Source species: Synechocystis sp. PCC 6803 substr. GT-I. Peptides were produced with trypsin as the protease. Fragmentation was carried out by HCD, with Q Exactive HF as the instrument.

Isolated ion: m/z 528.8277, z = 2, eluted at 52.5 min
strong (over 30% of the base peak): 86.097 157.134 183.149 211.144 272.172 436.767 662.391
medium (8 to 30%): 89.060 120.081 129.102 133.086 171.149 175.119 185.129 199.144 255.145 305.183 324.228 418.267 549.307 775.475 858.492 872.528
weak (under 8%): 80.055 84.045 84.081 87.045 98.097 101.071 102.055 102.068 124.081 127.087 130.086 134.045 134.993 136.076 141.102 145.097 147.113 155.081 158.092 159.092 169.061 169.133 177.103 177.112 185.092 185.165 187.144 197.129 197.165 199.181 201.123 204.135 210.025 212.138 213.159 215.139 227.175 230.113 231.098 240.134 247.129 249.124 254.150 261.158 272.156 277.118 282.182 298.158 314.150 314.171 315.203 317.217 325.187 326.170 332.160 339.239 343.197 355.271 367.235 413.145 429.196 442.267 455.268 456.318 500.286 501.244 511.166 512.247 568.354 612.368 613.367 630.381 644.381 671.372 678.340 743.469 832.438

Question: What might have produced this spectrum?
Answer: AIPIIMLTGK (99%)

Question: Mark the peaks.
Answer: imm. K-17 84.08, imm. L/I 86.10, y1-18 129.10, y1-17 130.09, y1 147.11, a2 157.13, int IP-28 183.15, b2 185.13, int LT-28 187.14, int LT-18 197.13, int II-28 199.18, y2 204.14, int IP 211.14, int LT 215.14, int II 227.18, b3 282.18, y3 305.18, int IPI 324.23, y4 418.27, y8^2 436.77, int PIIM 455.27, y5 549.31, int PIIML 568.35, y6-18 644.38, y6 662.39, y7 775.48, y8 872.53

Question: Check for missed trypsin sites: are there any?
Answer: The peptide contains none.